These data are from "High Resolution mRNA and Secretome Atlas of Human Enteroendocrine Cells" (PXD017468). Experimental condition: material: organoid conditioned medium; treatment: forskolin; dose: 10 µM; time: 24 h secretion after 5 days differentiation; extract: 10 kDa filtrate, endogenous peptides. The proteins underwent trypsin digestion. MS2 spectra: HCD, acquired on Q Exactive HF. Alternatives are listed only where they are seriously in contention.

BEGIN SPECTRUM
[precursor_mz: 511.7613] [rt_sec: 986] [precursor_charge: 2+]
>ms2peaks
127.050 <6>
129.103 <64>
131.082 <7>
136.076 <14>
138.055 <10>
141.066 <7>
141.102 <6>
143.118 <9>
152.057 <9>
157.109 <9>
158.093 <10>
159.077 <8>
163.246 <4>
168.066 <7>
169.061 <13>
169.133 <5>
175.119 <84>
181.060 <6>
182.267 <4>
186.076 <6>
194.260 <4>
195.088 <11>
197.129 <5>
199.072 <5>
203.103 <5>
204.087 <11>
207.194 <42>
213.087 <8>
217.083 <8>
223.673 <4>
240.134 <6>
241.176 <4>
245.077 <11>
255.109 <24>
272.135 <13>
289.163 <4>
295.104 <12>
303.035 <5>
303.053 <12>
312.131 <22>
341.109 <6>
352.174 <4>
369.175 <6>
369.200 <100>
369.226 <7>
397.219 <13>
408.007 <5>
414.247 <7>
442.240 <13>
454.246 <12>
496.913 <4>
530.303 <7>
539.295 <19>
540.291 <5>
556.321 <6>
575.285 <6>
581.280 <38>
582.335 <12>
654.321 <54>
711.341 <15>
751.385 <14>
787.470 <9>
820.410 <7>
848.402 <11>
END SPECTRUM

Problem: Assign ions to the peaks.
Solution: 175.12 = y1, 369.20 = y3, 581.28 = y5, 751.39 = y7, 454.25 = y8(2+), 272.14 = b2, 442.24 = b4, 539.30 = b5, 654.32 = b6, 711.34 = b7, 848.40 = b8, 157.11 = y1-H2O, 158.09 = y1-NH3, 352.17 = y3-NH3, 255.11 = b2-NH3, 312.13 = b3-NH3, 414.25 = a4, 820.41 = a8, 195.09 = internal-GH, 213.09 = internal-PD

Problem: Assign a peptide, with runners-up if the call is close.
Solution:
- DRGIPDGHR, probability 99%

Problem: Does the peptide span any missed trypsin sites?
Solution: 1 found, after R2.

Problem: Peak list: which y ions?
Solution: y1, y3, y5, y7 and y8.